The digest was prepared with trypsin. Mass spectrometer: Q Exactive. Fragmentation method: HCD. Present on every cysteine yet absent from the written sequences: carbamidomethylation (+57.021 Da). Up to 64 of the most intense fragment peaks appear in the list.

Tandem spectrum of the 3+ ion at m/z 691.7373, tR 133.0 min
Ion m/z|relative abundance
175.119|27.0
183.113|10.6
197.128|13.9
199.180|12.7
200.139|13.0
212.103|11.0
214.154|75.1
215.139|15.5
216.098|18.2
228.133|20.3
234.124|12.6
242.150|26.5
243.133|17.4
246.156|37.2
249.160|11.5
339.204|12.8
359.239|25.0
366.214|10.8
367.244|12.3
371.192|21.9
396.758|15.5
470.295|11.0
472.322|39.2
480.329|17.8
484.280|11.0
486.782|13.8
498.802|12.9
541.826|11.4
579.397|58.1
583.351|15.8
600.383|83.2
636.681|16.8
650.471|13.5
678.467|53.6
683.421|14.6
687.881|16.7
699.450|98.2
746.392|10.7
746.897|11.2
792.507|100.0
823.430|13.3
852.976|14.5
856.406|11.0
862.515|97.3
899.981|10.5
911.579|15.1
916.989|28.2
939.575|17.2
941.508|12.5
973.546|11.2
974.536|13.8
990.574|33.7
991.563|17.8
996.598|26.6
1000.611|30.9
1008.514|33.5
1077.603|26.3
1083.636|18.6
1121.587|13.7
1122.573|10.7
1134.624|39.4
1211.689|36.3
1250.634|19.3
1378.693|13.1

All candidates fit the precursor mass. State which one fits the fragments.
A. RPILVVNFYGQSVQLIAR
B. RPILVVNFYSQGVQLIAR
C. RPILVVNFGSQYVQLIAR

The peptide is RPILVVNFGSQYVQLIAR (C).

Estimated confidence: 99%
Marked peaks: 792.51 b7 | 699.45 y6 | 862.52 y7 | 600.38 y5 | 214.15 internal QL-CO | 579.40 b5 | 678.47 b6 | 1134.62 y10 | 472.32 y4 | 246.16 y2 | 1211.69 b11 | 990.57 y8 | 175.12 y1 | 996.60 b9 | 242.15 internal QL | 1077.60 y9 | 359.24 y3 | 228.13 internal VQ | 1083.64 b10 | 216.10 internal SQ | 480.33 b4 | 939.58 b8 | 687.88 b12²⁺ | 583.35 y5-NH3 | 396.76 b7²⁺ | 911.58 a8 | 650.47 a6 | 200.14 internal VQ-CO | 498.80 b9²⁺ | 367.24 b3 | 973.55 y8-NH3 | 470.30 b8²⁺